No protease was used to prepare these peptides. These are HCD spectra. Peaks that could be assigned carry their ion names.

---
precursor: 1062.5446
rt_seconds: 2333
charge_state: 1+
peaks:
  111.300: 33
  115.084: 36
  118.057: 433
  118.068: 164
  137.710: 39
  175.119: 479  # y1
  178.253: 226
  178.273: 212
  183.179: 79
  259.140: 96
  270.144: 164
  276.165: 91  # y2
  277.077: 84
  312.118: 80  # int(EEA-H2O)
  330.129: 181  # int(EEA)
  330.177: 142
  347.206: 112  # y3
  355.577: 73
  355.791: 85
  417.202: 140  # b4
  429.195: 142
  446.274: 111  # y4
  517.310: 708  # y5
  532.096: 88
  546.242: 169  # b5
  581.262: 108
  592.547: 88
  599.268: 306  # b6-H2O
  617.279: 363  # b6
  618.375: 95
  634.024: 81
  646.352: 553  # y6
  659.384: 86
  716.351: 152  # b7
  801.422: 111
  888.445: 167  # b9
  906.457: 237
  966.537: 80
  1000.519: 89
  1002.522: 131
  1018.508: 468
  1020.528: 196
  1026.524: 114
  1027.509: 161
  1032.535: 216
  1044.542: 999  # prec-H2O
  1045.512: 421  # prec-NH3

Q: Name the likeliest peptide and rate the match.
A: STVEEAVATR (high)

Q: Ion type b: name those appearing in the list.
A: b4, b5, b6, b7 and b9.

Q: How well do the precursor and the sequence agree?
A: Calculation gives m/z 1062.5426, hence an error of +1.9 ppm.

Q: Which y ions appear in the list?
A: y1, y2, y3, y4, y5 and y6.

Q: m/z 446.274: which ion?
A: m/z 446.274 corresponds to y4, i.e. the last 4 residues (VATR), charge 1+.